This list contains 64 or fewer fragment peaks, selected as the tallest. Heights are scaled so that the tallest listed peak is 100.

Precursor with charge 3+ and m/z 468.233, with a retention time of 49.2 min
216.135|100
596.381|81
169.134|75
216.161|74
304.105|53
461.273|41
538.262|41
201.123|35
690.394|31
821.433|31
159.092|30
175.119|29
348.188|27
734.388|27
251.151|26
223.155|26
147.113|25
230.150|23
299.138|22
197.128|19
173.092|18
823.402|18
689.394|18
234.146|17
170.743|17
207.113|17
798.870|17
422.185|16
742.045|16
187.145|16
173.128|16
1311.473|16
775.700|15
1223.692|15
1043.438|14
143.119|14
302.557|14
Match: HISEAMSWLNSK, very high, 99%
Modifications: none
Molecular formula: C61H95N17O19S
Theoretical neutral mass: 1401.6711 Da
Cleavages seen: 7 of 11
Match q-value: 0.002
Source protein: Heat shock 70 kDa protein 4L (HSPA4L, A0A3Q1M7L5)
Taxon: Bos taurus
Precursor neutral mass: 1401.677 Da
Stretches of unproven order: H1-I2, S3-A5, S7-W8
Fragment ions:
ion	m/z
y(1)	147.11
imm(W)	159.09
y(2)-H2O	216.14
a(2)	223.16
y(2)	234.15
b(2)	251.15
y(3)	348.19
y(4)	461.27
b(5)	538.26
y(6)	734.39

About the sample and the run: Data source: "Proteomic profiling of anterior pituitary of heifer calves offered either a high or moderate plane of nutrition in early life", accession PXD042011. The sample was sourced from Bos taurus. Digestion protease: trypsin. Instrument used: Q Exactive HF. Fragmentation used: HCD.